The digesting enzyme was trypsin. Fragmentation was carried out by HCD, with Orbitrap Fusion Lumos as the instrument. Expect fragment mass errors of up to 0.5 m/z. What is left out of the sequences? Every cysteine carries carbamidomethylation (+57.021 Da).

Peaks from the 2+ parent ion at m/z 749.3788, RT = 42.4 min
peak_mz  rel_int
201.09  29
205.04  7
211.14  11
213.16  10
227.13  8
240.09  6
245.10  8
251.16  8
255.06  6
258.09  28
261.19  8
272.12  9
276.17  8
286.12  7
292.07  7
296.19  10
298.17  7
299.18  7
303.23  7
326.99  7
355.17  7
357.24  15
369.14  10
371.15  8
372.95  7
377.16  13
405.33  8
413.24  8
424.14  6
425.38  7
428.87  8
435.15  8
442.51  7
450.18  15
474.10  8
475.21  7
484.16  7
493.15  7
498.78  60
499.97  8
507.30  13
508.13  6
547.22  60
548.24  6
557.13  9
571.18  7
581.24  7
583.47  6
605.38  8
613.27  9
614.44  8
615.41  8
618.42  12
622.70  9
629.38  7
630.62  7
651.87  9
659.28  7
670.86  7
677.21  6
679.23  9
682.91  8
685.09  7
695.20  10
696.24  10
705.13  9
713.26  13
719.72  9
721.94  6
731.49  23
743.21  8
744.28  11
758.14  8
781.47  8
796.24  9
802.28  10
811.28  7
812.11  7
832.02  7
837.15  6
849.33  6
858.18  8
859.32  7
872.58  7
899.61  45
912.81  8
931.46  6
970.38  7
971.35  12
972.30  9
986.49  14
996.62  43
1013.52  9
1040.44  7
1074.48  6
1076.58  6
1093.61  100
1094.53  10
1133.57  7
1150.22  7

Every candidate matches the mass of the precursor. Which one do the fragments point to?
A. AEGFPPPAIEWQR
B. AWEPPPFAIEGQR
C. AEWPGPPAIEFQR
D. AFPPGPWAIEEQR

Choice A, AEGFPPPAIEWQR.

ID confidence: 0.99
Ions assigned:
m/z 1093.61: y9
m/z 547.22: y9 2+
m/z 498.78: y8 2+
m/z 899.61: y7
m/z 996.62: y8
m/z 201.09: b2
m/z 258.09: b3
m/z 731.49: y5
m/z 450.18: y7 2+
m/z 377.16: a4
m/z 618.42: y4
m/z 1094.53: y9 M+1
m/z 802.28: y6
m/z 696.24: b7
m/z 405.33: b4
m/z 581.24: b6-H2O
m/z 303.23: y2
m/z 484.16: b5-H2O
m/z 286.12: y2-NH3
m/z 240.09: b3-H2O
m/z 1076.58: y9-NH3